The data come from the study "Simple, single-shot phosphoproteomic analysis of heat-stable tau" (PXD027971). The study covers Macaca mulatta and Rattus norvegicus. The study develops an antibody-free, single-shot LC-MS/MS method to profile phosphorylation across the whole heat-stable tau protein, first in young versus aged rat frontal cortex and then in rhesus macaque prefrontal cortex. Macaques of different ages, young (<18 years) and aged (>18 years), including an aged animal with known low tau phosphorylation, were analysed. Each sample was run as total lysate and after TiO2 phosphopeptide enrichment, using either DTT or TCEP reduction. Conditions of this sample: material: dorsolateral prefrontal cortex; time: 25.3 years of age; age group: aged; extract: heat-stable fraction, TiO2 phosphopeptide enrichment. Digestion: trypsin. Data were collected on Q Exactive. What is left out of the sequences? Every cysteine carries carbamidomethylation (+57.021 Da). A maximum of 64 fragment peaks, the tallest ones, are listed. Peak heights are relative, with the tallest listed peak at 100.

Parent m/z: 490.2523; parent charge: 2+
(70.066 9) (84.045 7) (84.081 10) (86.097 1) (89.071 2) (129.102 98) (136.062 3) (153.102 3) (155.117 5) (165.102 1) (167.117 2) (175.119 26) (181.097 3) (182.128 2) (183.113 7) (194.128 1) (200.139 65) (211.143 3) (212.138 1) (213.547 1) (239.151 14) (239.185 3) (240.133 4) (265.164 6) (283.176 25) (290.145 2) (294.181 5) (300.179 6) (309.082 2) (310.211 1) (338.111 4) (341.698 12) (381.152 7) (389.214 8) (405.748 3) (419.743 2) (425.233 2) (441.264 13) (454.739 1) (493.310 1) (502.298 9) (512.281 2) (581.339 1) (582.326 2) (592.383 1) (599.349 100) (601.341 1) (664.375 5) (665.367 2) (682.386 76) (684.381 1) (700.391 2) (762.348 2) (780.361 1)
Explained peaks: {"imm(P)": 70.066, "imm(K-NH3)": 84.081, "imm(L/I)": 86.097, "y1+": 175.119, "b2-H2O+": 182.128, "b2-NH3+": 183.113, "b2+": 200.139, "internal PL": 211.143, "b3-H3PO4+": 283.176, "y2+": 290.145, "y5++": 300.179, "internal PLV": 310.211, "y6-H3PO4++": 341.698, "b3+": 381.152, "y3+": 389.214, "y7-H3PO4++": 405.748, "p-H3PO4++": 441.264, "b5-H3PO4+": 493.310, "y4+": 502.298, "y5-H2O+": 581.339, "y5-NH3+": 582.326, "b6-H3PO4+": 592.383, "y5+": 599.349, "y6-H3PO4+": 682.386, "y6-H2O+": 762.348, "y6+": 780.361}
Leading candidate: AKT[+79.9663]PLVDR [very high]
PTMs: phosphorylation on T3 | Mass error: +0.1 ppm | Explained intensity: 68% | Cleavages seen: 6 of 7 | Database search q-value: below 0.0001